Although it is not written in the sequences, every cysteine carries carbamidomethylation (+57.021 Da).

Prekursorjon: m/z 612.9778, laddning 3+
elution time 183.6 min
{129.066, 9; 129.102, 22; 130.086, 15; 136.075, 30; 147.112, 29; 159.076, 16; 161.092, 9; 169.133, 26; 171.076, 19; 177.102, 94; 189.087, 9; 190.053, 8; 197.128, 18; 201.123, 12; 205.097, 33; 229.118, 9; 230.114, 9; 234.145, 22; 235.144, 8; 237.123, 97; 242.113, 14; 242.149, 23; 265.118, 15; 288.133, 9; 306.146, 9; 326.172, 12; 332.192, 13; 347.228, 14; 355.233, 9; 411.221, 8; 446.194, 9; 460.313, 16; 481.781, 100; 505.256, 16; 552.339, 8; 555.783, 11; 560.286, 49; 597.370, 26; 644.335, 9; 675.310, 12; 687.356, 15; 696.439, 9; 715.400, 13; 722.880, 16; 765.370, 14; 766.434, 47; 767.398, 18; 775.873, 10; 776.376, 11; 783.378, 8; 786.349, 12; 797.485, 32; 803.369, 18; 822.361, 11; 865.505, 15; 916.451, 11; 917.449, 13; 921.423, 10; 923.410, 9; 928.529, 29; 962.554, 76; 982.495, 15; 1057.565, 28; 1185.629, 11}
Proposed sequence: GFTSASTQEMTVHLLSK (99%)
Modifications: none
Theoretical neutral mass: 1835.9087 Da
Share of listed intensity explained: 32%
Bond coverage: 14 of 16
Order taken from the database: G1-F2, S6-T7
Labelled peaks:
m/z 177.102: a2
m/z 205.097: b2
m/z 797.485: y7
m/z 928.529: y8
m/z 147.112: y1
m/z 1057.565: y9
m/z 597.370: y5
m/z 234.145: y2
m/z 129.102: y1-H2O
m/z 722.880: y13^2+
m/z 460.313: y4
m/z 130.086: y1-NH3
m/z 687.356: y12^2+
m/z 347.228: y3
m/z 1185.629: y10
m/z 288.133: b3-H2O
m/z 306.146: b3
m/z 696.439: y6
Further peaks fit a co-eluting peptide: TYPVEILYTK (2+), giving b2 265.118, y3 411.221, y6 766.434, y7 865.505, y8 962.554

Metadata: Sample source (organism): Homo sapiens. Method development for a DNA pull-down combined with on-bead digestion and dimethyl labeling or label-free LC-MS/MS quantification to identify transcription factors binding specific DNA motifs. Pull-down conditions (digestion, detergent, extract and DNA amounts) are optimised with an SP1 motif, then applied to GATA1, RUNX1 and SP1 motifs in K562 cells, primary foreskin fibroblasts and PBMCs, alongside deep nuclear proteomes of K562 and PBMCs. The sample: material: peripheral blood mononuclear cell nuclear extract; treatment: none (nuclear proteome); extract: nuclear extract, FASP digest; method: label-free, SAX fractionation; fraction: SAX pH 8. For digestion, trypsin was used. Acquired with HCD fragmentation.